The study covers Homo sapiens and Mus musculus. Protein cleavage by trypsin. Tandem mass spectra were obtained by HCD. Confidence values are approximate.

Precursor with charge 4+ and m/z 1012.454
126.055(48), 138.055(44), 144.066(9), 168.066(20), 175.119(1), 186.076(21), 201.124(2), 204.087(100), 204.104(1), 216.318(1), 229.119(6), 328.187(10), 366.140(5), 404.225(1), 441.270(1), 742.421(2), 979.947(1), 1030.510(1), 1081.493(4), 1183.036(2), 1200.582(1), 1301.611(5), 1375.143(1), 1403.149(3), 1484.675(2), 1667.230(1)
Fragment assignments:
- 175.119: y1 +R
- 404.225: y3 +TQ
- 742.421: y6 +PQI
- 1030.510: y8 +C(+57.02)Q
- 979.947: y16²⁺
- 229.119: b2 +DL
- 328.187: b3 +V
- 441.270: b4 +I
- 201.124: a2
- 138.055: oxonium HexNAc fragment
- 144.066: oxonium HexNAc fragment
- 168.066: oxonium HexNAc-2H2O
- 186.076: oxonium HexNAc-H2O
- 204.087: oxonium HexNAc
- 366.140: oxonium HexHexNAc
- 1301.611: Y1²⁺
- 1403.149: Y2²⁺
Interpretation: DLVIPGWNSSYHC(+57.02)QPQITQR, glycosylated (about 1648 Da of glycan, composition uncertain)
Reliability: 90%
Competing matches: none